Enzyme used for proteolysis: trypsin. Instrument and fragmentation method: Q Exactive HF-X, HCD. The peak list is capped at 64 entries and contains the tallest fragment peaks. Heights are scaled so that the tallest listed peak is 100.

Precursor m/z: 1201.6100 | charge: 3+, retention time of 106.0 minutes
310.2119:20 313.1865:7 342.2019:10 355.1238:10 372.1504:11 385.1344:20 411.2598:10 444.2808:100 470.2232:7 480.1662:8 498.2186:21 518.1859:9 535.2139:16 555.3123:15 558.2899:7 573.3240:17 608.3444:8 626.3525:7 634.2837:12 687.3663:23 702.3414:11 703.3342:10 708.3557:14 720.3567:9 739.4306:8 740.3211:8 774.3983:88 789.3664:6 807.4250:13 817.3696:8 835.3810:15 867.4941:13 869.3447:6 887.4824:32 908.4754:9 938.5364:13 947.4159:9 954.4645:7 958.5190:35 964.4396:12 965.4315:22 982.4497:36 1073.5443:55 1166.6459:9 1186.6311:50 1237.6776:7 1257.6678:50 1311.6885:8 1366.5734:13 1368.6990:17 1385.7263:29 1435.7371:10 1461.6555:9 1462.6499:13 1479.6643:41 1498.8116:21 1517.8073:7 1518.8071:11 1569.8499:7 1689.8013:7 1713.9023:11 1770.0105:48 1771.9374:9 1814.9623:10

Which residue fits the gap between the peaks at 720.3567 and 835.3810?
The difference is 115.0243, which corresponds to aspartate (D), residue mass 115.0269.

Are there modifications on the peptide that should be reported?
Nope.

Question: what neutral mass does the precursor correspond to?
Mass (neutral) 3601.808 Da, computed as (m/z − 1.00728) × 3.

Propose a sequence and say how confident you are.
1. ELLSNYDFPGDDIPIVTGSALQALDAISNEPSIK - 0.99

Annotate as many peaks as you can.
y4 = 444.2808; y5 = 573.3240; y6 = 687.3663; y7 = 774.3983; y8 = 887.4824; y9 = 958.5190; y10 = 1073.5443; y11 = 1186.6311; y12 = 1257.6678; y13 = 1385.7263; y14 = 1498.8116; y15 = 1569.8499; y17 = 1713.9023; y18 = 1814.9623; b6 = 720.3567; b7 = 835.3810; b8 = 982.4497; b12 = 1366.5734; b13 = 1479.6643; b15 = 1689.8013; y5-H2O = 555.3123; y13-NH3 = 1368.6990; b6-H2O = 702.3414; b6-NH3 = 703.3342; b7-H2O = 817.3696; b8-H2O = 964.4396; b8-NH3 = 965.4315; b13-H2O = 1461.6555; internal PIV = 310.2119; internal ALQ = 313.1865; internal PGDD = 385.1344; internal PIVT = 411.2598; internal PGDDI = 498.2186; b13-H2O isotope = 1462.6499

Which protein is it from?
Elongation factor Tu, chloroplastic (tufA, D1J725), residues 156 to 189.